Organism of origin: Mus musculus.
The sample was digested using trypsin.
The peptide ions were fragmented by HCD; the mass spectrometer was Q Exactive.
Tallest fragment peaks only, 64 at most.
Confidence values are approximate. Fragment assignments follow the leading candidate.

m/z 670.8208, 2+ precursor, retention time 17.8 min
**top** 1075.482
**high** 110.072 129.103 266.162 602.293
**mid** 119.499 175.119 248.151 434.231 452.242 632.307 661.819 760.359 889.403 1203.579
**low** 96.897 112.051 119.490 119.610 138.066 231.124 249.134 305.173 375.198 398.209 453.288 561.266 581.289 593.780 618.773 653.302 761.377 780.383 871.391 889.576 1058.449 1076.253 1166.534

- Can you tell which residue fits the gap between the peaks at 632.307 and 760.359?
  A difference of 128.052 is observed; it matches glutamine (Q), residue mass 128.059.

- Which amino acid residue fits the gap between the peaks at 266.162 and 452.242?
  The observed gap, 186.080, agrees with the residue mass of tryptophan (W), 186.079.

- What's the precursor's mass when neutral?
  Take the m/z, subtract 1.00728, multiply what remains by 2, and you get 1339.627 Da.

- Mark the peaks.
  175.119 is y1 +R | 375.198 is y3 +AE | 561.266 is y5 +GE | 632.307 is y6 +A | 760.359 is y7 +Q | 889.403 is y8 +E | 1075.482 is y9 +W | 1203.579 is y10 +K | 602.293 is y10²⁺ | 266.162 is b2 +HK | 452.242 is b3 +W | 581.289 is b4 +E | 780.383 is b6 +QA | 1166.534 is b10 | 871.391 is y8-H2O | 1058.449 is y9-NH3 | 593.780 is y10-NH3²⁺ | 248.151 is b2-H2O | 249.134 is b2-NH3 | 434.231 is b3-H2O | 661.819 is p-H2O²⁺ | 110.072 is imm(H)

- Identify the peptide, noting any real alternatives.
  HKWEQAGEAER - almost certain

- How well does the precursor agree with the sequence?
  The calculated value is m/z 670.8207, and the resulting error is +0.1 ppm.

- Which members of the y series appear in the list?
  y1, y3, y5, y6, y7, y8, y9 and y10.